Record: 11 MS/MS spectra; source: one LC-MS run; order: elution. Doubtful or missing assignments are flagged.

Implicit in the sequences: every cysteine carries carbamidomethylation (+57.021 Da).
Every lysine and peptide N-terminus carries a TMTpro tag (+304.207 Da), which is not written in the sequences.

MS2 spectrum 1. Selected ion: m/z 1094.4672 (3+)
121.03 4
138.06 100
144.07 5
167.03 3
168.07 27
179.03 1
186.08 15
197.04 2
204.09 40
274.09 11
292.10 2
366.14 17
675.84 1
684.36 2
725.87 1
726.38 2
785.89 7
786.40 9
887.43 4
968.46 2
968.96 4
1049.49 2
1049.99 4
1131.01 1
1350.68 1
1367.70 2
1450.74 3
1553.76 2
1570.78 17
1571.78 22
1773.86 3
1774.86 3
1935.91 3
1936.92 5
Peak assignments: no ion series assigned
Putative peptide: unknown
Observed mass: 3280.380 Da

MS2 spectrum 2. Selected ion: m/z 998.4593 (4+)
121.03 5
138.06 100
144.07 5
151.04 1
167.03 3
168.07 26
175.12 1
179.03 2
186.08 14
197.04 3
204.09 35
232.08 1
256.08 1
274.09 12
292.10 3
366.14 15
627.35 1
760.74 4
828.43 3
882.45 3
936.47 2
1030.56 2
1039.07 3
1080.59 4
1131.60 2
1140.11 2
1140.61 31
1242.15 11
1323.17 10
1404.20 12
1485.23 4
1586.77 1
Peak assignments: no ion series assigned
Putative peptide: unassigned
Observed mass: 3989.808 Da

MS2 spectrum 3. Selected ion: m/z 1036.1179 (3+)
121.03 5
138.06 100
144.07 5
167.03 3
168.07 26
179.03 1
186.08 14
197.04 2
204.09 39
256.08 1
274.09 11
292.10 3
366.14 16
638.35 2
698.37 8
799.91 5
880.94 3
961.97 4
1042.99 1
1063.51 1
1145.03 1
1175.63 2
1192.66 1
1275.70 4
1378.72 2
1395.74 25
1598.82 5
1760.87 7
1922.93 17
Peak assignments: no ion series assigned
Putative peptide: no confident match
Observed mass: 3105.332 Da

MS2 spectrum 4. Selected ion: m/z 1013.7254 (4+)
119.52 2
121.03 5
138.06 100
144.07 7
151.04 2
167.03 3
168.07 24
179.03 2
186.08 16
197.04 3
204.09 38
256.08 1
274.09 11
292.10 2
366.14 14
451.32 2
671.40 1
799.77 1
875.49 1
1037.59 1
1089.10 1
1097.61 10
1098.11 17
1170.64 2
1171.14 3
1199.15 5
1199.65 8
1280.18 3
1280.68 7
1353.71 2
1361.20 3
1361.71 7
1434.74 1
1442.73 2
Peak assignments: y1+ +K at 451.32 | y3+ +GY at 671.40 | y5+ +GF at 875.49 | y9-NH3+ at 1199.65 | oxonium HexNAc fragment at 138.06 | oxonium HexNAc fragment at 144.07 | oxonium HexNAc-2H2O at 168.07 | oxonium HexNAc-H2O at 186.08 | oxonium HexNAc at 204.09 | oxonium NeuAc-H2O at 274.09 | oxonium NeuAc at 292.10 | oxonium HexHexNAc at 366.14 | Y2+++ at 799.77 | Y1++ at 1097.61 | Y1+Fuc++ at 1170.64 | Y2++ at 1199.15 | Y3++ at 1280.18 | Y4++ at 1361.20 | Y1++ M+1 at 1098.11 | Y1+Fuc++ M+1 at 1171.14 | Y3++ M+1 at 1280.68 | Y4++ M+1 at 1361.71
Putative peptide: RN[+2059.7349]VTAAAQGFGYK via the M+1 peak (highly likely, 90%)
Molecular formula: C156[13C]14H274N26[15N]4O81; Theoretical neutral mass: 4049.8595 Da; Matched intensity: 92%; Bonds covered: 3 of 12; Observed mass: 4050.872 Da (M+1 peak)

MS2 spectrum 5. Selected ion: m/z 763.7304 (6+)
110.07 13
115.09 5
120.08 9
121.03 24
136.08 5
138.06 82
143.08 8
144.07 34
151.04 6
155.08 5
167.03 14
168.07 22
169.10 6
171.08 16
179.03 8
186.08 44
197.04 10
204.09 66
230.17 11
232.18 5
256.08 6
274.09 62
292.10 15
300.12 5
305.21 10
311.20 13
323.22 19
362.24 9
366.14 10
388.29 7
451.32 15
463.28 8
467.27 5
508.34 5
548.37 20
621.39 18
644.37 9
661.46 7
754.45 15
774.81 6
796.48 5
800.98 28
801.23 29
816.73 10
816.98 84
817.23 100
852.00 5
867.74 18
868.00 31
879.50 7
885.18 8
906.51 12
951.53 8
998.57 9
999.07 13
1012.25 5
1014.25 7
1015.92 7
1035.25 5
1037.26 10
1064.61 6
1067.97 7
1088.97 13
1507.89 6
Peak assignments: no ion series assigned
Putative peptide: unassigned
Observed mass: 4576.339 Da

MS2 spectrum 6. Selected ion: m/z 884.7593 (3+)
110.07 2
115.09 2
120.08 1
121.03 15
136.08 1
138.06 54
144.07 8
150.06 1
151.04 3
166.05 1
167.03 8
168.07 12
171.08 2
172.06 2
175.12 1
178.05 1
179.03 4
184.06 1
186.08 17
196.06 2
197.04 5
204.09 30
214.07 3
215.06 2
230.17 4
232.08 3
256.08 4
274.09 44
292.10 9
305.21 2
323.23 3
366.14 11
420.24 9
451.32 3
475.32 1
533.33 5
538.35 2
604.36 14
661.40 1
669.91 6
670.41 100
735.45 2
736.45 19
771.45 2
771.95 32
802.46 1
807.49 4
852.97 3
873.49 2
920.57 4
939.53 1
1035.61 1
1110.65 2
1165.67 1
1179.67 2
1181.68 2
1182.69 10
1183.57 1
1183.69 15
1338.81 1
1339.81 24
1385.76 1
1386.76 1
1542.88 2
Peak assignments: y1+ +K at 451.32 | y2+ +S at 538.35 | y4+ +PT at 736.45 | y5+ +A at 807.49 | y6+ +L at 920.57 | b1+ +D at 420.24 | b2+ +L at 533.33 | b3+ +A at 604.36 | b5+ +PT at 802.46 | oxonium HexNAc fragment at 138.06 | oxonium HexNAc fragment at 144.07 | oxonium HexNAc-2H2O at 168.07 | oxonium HexNAc-H2O at 186.08 | oxonium HexNAc at 204.09 | oxonium NeuAc-H2O at 274.09 | oxonium NeuAc at 292.10 | oxonium HexHexNAc at 366.14 | Y0++ at 670.41 | Y1++ at 771.95 | Y0+ at 1339.81 | Y1+ at 1542.88 | whole tag at 305.21
Putative peptide: DLAPTSK and O-linked sugar of composition HexNAc2Hex2NeuAc2 (+1312.455 Da), position not fixed by the fragments (highly likely, 90%)
Observed mass: 2651.256 Da

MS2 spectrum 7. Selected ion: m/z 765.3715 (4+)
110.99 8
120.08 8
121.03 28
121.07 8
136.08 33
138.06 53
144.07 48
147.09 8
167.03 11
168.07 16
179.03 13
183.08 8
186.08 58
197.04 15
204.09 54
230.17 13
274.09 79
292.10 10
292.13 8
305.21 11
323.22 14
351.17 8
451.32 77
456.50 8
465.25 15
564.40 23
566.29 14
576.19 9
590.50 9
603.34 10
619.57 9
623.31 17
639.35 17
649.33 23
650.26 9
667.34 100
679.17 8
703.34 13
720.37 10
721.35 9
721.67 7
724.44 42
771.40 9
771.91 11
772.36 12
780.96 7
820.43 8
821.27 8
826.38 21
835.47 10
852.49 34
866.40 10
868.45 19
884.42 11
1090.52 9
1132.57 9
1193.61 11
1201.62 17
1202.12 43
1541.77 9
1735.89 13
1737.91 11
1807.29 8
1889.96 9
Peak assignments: y1+ +K at 451.32 | y2+ +L at 564.40 | y3+ +C at 724.44 | y4+ +Q at 852.49 | y11++ at 771.40 | y13+ +PP at 1735.89 | y13++ at 868.45 | b1+ +C at 465.25 | b2+ +T at 566.29 | b3+ +T at 667.34 | b8+ at 1132.57 | y4-NH3+ at 835.47 | b3-H2O+ at 649.33 | a3+ at 639.35 | oxonium HexNAc fragment at 138.06 | oxonium HexNAc fragment at 144.07 | oxonium HexNAc-2H2O at 168.07 | oxonium HexNAc-H2O at 186.08 | oxonium HexNAc at 204.09 | oxonium NeuAc-H2O at 274.09 | oxonium NeuAc at 292.10 | Y0++ at 1201.62 | int(YQ) at 292.13 | int(PTYQC) at 650.26 | imm Y at 136.08 | whole tag at 305.21 | Y0++ M+1 at 1202.12
Putative peptide: CTTPPPSSGPTYQCLK plus O-linked sugar of composition HexNAc1Hex1NeuAc1 (+656.228 Da), site not determined (highly likely, 90%)
Observed mass: 3057.457 Da

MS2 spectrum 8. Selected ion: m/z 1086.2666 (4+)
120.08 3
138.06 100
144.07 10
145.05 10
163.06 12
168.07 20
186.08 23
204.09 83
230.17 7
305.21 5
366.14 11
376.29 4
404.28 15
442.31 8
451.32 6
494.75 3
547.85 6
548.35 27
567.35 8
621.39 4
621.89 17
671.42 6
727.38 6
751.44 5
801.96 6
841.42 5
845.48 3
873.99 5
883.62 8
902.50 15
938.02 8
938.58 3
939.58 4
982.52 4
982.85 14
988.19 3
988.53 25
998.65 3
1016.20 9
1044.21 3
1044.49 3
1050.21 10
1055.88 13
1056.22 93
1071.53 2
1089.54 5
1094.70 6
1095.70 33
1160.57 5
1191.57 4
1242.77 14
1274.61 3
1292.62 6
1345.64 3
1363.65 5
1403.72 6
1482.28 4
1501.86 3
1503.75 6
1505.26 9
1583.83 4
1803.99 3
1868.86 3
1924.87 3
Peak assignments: y1+ +K at 451.32 | y2+ +K at 883.62 | y2++ at 442.31 | y3+ +D at 998.65 | y4+ +P at 1095.70 | y4++ at 548.35 | y5+ +F at 1242.77 | y5++ at 621.89 | y6++ +V at 671.42 | y7+ +C at 1501.86 | y7++ at 751.44 | y8++ +T at 801.96 | y9++ +S at 845.48 | y10++ +G at 873.99 | y11+ +G at 1803.99 | y11++ at 902.50 | y12++ +A at 938.02 | b1+ +V at 404.28 | b2+ +Y at 567.35 | b3+ +C at 727.38 | b4+ +N at 841.42 | b6+ +FT at 1089.54 | b7+ +A at 1160.57 | b9+ +GG at 1274.61 | b14+ at 1868.86 | b6-H2O+ at 1071.53 | a1+ at 376.29 | oxonium HexNAc fragment at 138.06 | oxonium HexNAc fragment at 144.07 | oxonium HexNAc-2H2O at 168.07 | oxonium HexNAc-H2O at 186.08 | oxonium HexNAc at 204.09 | oxonium HexHexNAc at 366.14 | Y1+++ at 1056.22 | Y0++ at 1482.28 | Y1++ at 1583.83 | imm F at 120.08 | whole tag at 305.21
Putative peptide: VYCN[+1378.4757]FTAGGSTCVFPDKK (highly likely, 90%)
Molecular formula: C166[13C]21H296N28[15N]6O77S2; Theoretical neutral mass: 4341.0260 Da; Matched intensity: 76%; Bonds covered: 16 of 17; Observed mass: 4341.037 Da

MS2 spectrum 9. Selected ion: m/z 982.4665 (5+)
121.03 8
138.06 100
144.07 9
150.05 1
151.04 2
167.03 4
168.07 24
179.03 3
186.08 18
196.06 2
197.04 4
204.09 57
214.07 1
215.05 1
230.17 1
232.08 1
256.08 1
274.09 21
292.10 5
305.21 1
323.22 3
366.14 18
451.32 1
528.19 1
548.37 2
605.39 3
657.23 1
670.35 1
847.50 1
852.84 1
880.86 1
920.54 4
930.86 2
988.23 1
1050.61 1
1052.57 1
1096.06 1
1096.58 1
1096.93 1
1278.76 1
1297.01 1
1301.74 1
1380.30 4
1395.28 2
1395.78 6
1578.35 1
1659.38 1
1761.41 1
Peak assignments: y1+ +K at 451.32 | y2+ +P at 548.37 | y3+ +G at 605.39 | y8+ at 1050.61 | oxonium HexNAc fragment at 138.06 | oxonium HexNAc fragment at 144.07 | oxonium HexNAc-2H2O at 168.07 | oxonium HexNAc-H2O at 186.08 | oxonium HexNAc at 204.09 | oxonium HexHexNAc at 366.14 | oxonium Hex2HexNAc at 528.19 | Y0+++ at 852.84 | Y1+++ at 920.54 | Y2+++ at 988.23 | Y0++ at 1278.76 | Y1++ at 1380.30 | whole tag at 305.21
Putative peptide: LDLSKNNITSSGIGPK with an N-glycan of about 2351 Da, composition not settled, taking the precursor as the M+1 isotope peak (highly likely, 90%)
Observed mass: 4907.296 Da

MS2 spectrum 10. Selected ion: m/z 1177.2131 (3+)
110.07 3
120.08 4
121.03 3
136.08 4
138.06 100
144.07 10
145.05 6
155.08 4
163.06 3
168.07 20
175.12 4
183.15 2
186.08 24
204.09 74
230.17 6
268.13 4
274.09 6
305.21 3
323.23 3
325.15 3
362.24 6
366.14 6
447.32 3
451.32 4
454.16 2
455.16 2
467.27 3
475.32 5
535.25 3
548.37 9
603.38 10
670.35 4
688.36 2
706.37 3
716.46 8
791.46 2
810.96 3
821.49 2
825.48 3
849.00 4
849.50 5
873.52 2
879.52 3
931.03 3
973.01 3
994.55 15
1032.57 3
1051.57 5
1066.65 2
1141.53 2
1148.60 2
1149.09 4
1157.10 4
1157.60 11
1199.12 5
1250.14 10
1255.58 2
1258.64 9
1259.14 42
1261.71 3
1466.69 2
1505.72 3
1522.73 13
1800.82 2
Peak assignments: y1+ +R at 175.12 | b1+ +G at 362.24 | b2+ +I at 475.32 | b3+ +Q at 603.38 | b4+ +L at 716.46 | b5+ +Y at 879.52 | b6+ +D at 994.55 | b7+ +G at 1051.57 | b9+ +PI at 1261.71 | a2+ at 447.32 | oxonium HexNAc fragment at 138.06 | oxonium HexNAc fragment at 144.07 | oxonium HexNAc-2H2O at 168.07 | oxonium HexNAc-H2O at 186.08 | oxonium HexNAc at 204.09 | oxonium HexHexNAc at 366.14 | Y0++ at 1157.10 | Y1++ at 1258.64 | int(GP) at 155.08 | imm F at 120.08 | imm Y at 136.08 | whole tag at 305.21 | Y0++ M+1 at 1157.60
Putative peptide: GIQLYDGPINIQN[+1216.4229]CTFR (highly likely, 90%)
Molecular formula: C142[13C]7H238N28[15N]2O65S; Theoretical neutral mass: 3528.6137 Da; Matched intensity: 63%; Bonds covered: 9 of 16; Observed mass: 3528.617 Da

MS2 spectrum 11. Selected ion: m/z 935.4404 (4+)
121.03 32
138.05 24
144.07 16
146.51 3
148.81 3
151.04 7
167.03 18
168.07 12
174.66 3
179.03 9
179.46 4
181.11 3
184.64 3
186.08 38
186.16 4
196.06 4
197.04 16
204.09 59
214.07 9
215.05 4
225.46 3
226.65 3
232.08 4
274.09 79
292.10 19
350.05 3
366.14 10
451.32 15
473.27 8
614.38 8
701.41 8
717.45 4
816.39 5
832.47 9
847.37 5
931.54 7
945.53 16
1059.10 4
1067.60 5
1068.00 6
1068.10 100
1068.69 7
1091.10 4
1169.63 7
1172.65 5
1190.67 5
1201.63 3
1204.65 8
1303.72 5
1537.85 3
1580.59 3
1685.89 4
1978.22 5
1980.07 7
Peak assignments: y1+ +K at 451.32 | y2+ +Y at 614.38 | y3+ +S at 701.41 | y5+ +PF at 945.53 | y5++ at 473.27 | y8+ +GTT at 1204.65 | y9+ +V at 1303.72 | b4+ at 717.45 | b5+ +D at 832.47 | b6+ +V at 931.54 | b9+ +GTT at 1190.67 | b9-H2O+ at 1172.65 | oxonium HexNAc fragment at 138.05 | oxonium HexNAc fragment at 144.07 | oxonium HexNAc-2H2O at 168.07 | oxonium HexNAc-H2O at 186.08 | oxonium HexNAc at 204.09 | oxonium NeuAc-H2O at 274.09 | oxonium NeuAc at 292.10 | oxonium HexHexNAc at 366.14 | Y0++ at 1068.10 | Y1++ at 1169.63
Putative peptide: LGLEDVGTTPFSYK with O-linked sugar of composition HexNAc2Hex2NeuAc3 (+1603.551 Da); the site is not settled (highly likely, 90%)
Observed mass: 3737.732 Da

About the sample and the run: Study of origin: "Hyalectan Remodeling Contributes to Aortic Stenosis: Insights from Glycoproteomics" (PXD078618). Material from Homo sapiens was analysed. Conditions of this sample: material: aortic valve leaflet; extract: guanidine HCl extract, glycopeptide enriched (HILIC-Z); multiplexed groups: control valve, noncalcified and calcified regions of diseased valve, pooled reference. Protein digestion was performed with trypsin. Instrument: Orbitrap Ascend; fragmentation: HCD.